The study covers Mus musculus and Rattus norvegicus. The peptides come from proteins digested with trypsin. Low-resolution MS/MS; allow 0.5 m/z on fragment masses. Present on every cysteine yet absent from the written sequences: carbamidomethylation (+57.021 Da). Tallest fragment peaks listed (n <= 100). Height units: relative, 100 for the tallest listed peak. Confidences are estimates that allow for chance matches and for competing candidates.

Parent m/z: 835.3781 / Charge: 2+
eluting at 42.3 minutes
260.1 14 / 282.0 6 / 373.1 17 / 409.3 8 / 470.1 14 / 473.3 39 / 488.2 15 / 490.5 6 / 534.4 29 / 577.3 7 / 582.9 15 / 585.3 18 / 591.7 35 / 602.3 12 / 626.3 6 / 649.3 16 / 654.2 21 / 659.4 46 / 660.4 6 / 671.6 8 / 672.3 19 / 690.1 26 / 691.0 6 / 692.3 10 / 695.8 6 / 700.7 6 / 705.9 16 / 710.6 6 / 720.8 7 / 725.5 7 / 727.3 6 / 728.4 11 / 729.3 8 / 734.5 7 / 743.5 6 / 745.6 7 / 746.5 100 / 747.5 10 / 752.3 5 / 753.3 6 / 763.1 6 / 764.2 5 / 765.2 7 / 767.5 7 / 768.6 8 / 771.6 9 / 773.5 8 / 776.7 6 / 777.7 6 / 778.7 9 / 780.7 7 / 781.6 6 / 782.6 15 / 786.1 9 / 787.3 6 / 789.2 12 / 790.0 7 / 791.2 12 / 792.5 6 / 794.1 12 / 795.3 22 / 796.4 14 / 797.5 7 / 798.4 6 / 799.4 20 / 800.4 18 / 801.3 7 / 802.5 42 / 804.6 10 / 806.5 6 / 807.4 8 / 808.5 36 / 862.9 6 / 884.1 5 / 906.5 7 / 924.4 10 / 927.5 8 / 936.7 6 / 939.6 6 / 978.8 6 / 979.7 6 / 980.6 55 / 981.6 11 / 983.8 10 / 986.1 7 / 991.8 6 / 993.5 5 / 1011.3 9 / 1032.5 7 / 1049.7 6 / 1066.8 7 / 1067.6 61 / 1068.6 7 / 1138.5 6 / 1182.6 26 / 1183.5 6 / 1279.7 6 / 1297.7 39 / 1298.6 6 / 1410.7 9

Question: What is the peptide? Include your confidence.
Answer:
- (+27.99)-ACLDDSYASGEGLKR (85%)

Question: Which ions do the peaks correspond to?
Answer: {"260.1": "b2", "373.1": "b3", "409.3": "y8^2", "470.1": "b4-H2O", "473.3": "y4", "488.2": "b4", "534.4": "y10^2", "582.9": "y11-H2O^2", "585.3": "b5-H2O or y5-NH3", "591.7": "y11^2", "602.3": "y5", "649.3": "y12^2", "659.4": "y6", "660.4": "y6+i", "672.3": "b6-H2O", "690.1": "b6", "691.0": "b6+i", "705.9": "y13^2", "728.4": "y7-H2O", "746.5": "y7", "747.5": "y7+i", "786.1": "y14^2", "799.4": "y8-H2O", "924.4": "b8", "980.6": "y9", "981.6": "y9+i", "993.5": "b9-H2O", "1011.3": "b9", "1067.6": "y10", "1182.6": "y11", "1183.5": "y11+i", "1279.7": "y12-H2O", "1297.7": "y12", "1298.6": "y12+i", "1410.7": "y13"}

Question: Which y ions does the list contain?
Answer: y4, y5, y6, y7, y8, y9, y10, y11, y12, y13 and y14.